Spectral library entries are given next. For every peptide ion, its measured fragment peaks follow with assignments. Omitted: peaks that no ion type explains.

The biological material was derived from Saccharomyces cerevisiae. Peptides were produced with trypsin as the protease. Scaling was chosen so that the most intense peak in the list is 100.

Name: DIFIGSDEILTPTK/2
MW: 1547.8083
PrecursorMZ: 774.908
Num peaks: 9
345.210 86 y3
376.187 100 b3
392.234 11 y7-H2O^2+
446.264 41 y4
489.268 29 b4
559.350 21 y5
1003.527 15 y9
1060.560 69 y10
1320.714 62 y12
P(correct): 99%

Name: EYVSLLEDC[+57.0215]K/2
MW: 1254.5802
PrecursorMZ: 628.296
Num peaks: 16
201.124 6 internal SL
265.118 45 a2
293.114 26 b2
307.140 17 y2
392.182 21 b3
422.165 11 y3
443.252 5 internal SLLE
461.201 10 b4-H2O
533.201 6 y4-H2O
551.214 47 y4
554.767 6 y9-H2O^2+
574.289 16 b5-H2O
664.297 98 y5
777.380 23 y6
864.411 100 y7
963.481 68 y8
P(correct): 99%